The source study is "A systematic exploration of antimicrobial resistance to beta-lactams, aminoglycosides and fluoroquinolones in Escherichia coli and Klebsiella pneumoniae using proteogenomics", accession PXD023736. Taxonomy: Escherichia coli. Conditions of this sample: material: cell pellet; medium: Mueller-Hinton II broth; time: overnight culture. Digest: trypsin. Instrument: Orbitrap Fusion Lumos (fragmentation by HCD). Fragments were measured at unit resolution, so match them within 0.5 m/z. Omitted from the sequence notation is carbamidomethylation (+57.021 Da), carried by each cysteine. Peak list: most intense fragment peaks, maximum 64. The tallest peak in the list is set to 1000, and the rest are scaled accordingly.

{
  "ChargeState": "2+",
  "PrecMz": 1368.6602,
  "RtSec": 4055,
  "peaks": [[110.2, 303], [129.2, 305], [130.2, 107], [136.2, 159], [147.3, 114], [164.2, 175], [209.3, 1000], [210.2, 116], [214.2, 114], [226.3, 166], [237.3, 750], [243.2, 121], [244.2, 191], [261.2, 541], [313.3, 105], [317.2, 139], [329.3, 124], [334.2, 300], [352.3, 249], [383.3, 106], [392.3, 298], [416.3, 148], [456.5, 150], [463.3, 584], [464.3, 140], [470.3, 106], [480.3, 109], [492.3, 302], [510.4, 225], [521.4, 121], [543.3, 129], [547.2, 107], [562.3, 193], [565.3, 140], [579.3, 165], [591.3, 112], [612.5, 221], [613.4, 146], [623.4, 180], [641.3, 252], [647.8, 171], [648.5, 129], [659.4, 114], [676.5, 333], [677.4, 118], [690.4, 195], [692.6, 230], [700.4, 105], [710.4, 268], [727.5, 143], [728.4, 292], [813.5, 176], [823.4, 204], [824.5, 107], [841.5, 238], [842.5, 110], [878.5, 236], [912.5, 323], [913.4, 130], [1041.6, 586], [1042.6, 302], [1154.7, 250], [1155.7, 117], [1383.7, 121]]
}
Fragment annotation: y1 at 147.3, y2 at 261.2, y4 at 463.3, y5 at 562.3, y6 at 676.5, y8 at 878.5, b2 at 237.3, b3 at 352.3, b5 at 510.4, b6 at 641.3, b7 at 728.4, b8 at 841.5, b9 at 912.5, b11 at 1154.7, b14 at 1383.7, b14^2+ at 692.6, y1-18 at 129.2, y2-18 at 243.2, y2-17 at 244.2, y6-17 at 659.4, b3-18 at 334.2, b5-18 at 492.3, b6-18 at 623.4, b7-18 at 710.4, b8-18 at 823.4, a2 at 209.3, a7 at 700.4, a8 at 813.5, y3 or b4-17 at 392.3, y9 or b10 at 1041.6, imm. Y at 136.2, y4 M+1 at 464.3, y6 M+1 at 677.4, b8 M+1 at 842.5, b9 M+1 at 913.4, b11 M+1 at 1155.7
Top hit: HVN[Deamidated]GTMSLAELSAAALQYSDNVAMNK
Match confidence: 98%
Modifications: deamidation on N3
Elemental formula: C115H186N32O41S2
Calculated monoisotopic mass: 2735.2895 Da
Error: +6.0 ppm
Share of listed intensity explained: 70%
Backbone bonds with an ion: 15 of 25
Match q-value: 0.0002
Protein match: Beta-lactamase (blaCTX-M-15, A0A348AW30)
Residues the ladder does not order: H1-V2, G4-T5, E10-L11, S12-A14, A15-Y18, S19-D20, A23-M24